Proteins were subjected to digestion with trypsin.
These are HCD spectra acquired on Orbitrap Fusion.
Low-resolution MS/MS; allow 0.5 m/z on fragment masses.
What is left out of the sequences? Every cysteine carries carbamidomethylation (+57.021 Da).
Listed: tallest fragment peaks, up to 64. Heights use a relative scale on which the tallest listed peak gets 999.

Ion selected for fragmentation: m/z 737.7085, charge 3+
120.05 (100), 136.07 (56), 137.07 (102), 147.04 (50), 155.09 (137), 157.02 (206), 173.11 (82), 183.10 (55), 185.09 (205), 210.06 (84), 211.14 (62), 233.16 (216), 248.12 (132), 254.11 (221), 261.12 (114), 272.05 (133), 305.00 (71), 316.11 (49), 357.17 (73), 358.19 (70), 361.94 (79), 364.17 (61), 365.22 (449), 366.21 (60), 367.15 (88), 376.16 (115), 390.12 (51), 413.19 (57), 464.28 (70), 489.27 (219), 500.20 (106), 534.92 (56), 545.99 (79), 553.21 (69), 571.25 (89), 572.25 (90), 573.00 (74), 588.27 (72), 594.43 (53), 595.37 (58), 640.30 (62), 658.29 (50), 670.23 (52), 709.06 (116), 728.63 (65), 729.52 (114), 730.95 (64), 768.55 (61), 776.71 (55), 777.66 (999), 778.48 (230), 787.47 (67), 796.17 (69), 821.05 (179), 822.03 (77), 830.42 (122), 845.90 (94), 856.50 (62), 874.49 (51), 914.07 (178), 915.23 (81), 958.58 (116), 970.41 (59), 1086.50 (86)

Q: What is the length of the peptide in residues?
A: It has 21 residues.

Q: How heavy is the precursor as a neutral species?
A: 2210.104 Da [(m/z − 1.00728) × 3].

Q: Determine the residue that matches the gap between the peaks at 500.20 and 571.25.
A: For a gap of 71.05, the match is alanine (A), with residue mass 71.04.

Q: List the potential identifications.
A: SPSIDASPPENNSSHNIVPIK(+8)
Assignment confidence: 98%

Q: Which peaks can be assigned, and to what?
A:
| m/z | ion |
|---|---|
| 777.66 | y14++ |
| 365.22 | y3 |
| 254.11 | b3-H2O |
| 233.16 | y4++ |
| 157.02 | a2 |
| 185.09 | b2 |
| 821.05 | y15++ |
| 914.07 | y17++ |
| 155.09 | y1 |
| 272.05 | b3 |
| 709.06 | y20+++ |
| 500.20 | b5 |
| 137.07 | y1-H2O |
| 571.25 | b6 |
| 367.15 | b4-H2O |
| 357.17 | a4 |
| 464.28 | y4 |
| 553.21 | b6-H2O |
| 856.50 | y16++ |
| 366.21 | y3 M+1 |
| 970.41 | y18++ |
| 183.10 | y3++ |
| 874.49 | b17++ |
| 658.29 | b7 |

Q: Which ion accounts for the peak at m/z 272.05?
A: The ion observed at m/z 272.05 is b3. It represents the first 3 residues (SPS), charge 1+.